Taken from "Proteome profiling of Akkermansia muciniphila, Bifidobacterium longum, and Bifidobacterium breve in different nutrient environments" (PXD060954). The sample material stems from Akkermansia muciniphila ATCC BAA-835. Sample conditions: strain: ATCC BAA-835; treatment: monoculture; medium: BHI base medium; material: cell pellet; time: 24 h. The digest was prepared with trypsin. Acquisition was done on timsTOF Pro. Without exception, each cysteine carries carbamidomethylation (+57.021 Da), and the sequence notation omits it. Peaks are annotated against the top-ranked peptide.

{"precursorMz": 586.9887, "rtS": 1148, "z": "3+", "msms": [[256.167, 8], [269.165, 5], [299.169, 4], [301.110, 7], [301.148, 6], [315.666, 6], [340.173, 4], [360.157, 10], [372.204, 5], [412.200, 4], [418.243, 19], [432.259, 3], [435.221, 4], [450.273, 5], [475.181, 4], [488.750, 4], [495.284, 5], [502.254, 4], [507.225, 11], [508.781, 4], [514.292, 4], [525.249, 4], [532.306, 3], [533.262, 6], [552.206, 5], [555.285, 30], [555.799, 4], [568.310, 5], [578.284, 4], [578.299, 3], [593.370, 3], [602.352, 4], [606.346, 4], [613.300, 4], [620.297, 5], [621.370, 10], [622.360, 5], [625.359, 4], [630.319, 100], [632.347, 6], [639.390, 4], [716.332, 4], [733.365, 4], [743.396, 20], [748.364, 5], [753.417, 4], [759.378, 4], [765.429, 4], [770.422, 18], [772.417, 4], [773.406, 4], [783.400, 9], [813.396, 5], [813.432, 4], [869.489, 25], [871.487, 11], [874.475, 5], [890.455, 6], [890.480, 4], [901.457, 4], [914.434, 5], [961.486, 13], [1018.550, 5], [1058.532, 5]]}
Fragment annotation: y4 418.243, y5 533.262, y6 630.319, y6²⁺ 315.666, y7 743.396, y7²⁺ 372.204, y8 890.480, y9²⁺ 495.284, b7 639.390, b8 770.422, b9 869.489, b10²⁺ 508.781, y6-NH3 613.300, b7-H2O 621.370, b7-NH3 622.360, internal-VVG 256.167
Peptide matches: {"KVVGAPSMVFLPDGSVR": 0.90}
Elemental formula: C79H131N21O22S | Monoisotopic mass: 1757.9498 Da | Source protein: Molecular chaperone (Amuc_1789, B2UMQ1) | Protein positions: 239-255 | Protein's organism: Akkermansia muciniphila | Precursor neutral mass: 1757.944 Da
Probably co-isolated: FLMDIPPADR, charge 2, m/z 587.80; its peaks: b4 507.225, y5 555.285, y7 783.400, y8 914.434